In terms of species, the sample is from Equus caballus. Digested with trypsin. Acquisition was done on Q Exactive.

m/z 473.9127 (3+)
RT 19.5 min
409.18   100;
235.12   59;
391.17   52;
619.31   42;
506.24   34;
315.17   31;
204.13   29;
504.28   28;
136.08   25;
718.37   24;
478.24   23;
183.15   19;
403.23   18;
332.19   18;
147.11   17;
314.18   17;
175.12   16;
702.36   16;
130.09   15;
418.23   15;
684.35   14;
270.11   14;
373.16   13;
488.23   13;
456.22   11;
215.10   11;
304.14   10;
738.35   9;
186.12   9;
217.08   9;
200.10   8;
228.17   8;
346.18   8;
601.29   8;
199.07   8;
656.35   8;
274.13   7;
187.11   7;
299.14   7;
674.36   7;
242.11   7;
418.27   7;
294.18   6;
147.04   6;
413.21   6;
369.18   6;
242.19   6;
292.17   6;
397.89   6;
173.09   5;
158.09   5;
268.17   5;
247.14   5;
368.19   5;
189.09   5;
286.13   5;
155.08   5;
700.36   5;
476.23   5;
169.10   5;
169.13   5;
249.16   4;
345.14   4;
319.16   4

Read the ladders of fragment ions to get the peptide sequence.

The precursor's neutral mass is 1418.716 Da, given m/z 473.9127 and charge 3+.

Series: y; read from: C-terminus; start: water plus a proton (19.018):
y1 147.11: +128.09 = K
y2 204.13: +57.02 = G
y3 332.19: +128.06 = Q
y4 403.23: +71.04 = A
y5 504.28: +101.05 = T
y6 619.31: +115.03 = D
y7 718.37: +99.06 = V
Difference between MH+ and the last y ion: 701.35 = a gap of unknown composition

b ions read from the N-terminal end; the starting point is a proton (1.007):
b2 235.12: +234.11 = a gap that could be A + Y, or F + S, or H + P
b4 409.18: +174.06 = perhaps S + S
b5 506.24: +97.06 = P
b7 702.36: +196.12 = a gap that could be P + V

Putting the steps together: [gap 234.11][gap 174.06]P[gap 196.12]VDTAQGK. This is not a full sequence.

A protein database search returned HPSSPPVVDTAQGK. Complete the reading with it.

The gap of 234.11 is HP, calculated 234.112.
The gap of 174.06 is SS, calculated 174.064.
The gap of 196.12 is PV, calculated 196.121.
Whole peptide: calculated 1418.715 Da, measured 1418.716.

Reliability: high
Fragment annotation: [(409.18, "b4"), (235.12, "b2"), (391.17, "b4-18"), (619.31, "y6"), (506.24, "b5"), (315.17, "y3-17"), (204.13, "y2"), (504.28, "y5"), (718.37, "y7"), (478.24, "a5"), (403.23, "y4"), (332.19, "y3"), (147.11, "y1"), (314.18, "y3-18"), (702.36, "b7"), (130.09, "y1-17"), (684.35, "b7-18"), (488.23, "b5-18"), (215.10, "int VD"), (304.14, "b3-18"), (186.12, "y2-18"), (217.08, "int DT"), (200.10, "int AQ"), (601.29, "y6-18"), (199.07, "int DT-18"), (187.11, "y2-17"), (674.36, "a7"), (294.18, "int PPV"), (369.18, "int PSSP"), (173.09, "int TA"), (189.09, "int DT-28"), (155.08, "int TA-18"), (700.36, "y7-18")]